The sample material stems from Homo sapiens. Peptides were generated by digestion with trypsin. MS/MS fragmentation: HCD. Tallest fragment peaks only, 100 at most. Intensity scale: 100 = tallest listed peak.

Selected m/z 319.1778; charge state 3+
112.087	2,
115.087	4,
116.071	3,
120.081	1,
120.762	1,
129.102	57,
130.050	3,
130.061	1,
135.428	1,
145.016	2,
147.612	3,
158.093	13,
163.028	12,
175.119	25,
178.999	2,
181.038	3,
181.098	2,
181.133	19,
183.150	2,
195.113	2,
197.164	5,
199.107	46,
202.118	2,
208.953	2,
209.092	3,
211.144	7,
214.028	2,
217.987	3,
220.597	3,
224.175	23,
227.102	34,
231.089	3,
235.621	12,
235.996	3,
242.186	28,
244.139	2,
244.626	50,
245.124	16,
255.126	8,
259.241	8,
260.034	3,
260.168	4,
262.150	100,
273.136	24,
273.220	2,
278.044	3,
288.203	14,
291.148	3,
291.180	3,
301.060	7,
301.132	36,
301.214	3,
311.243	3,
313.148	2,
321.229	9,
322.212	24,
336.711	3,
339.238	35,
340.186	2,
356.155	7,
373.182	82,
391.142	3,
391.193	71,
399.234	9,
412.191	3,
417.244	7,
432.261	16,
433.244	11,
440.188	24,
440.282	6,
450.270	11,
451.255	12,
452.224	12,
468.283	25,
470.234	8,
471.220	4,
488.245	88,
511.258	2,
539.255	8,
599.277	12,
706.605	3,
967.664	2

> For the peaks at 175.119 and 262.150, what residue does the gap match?
They sit 87.031 apart, and that matches serine (S) (residue mass 87.032).

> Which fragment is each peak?
112.087,imm R-NH3
158.093,y1-NH3
175.119,y1
183.150,int(LP-CO)
199.107,int(PE-CO)
209.092,int(PE-H2O)
211.144,int(LP)
224.175,b2-H2O
227.102,int(PE)
235.621,y4-H2O²⁺
242.186,b2
244.139,y2-H2O
244.626,y4²⁺
245.124,y2-NH3
262.150,y2
311.243,a3
321.229,b3-H2O
322.212,b3-NH3
339.238,b3
340.186,int(LPE)
373.182,y3-H2O
391.193,y3
450.270,b4-H2O
451.255,b4-NH3
468.283,b4
470.234,y4-H2O
471.220,y4-NH3
488.245,y4
599.277,y5-H2O

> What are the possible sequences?
KLPEPESR
Reliability: 99%
Alternatives: none

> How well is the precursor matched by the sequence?
Since the calculated m/z is 319.1784, the error works out to -2.0 ppm.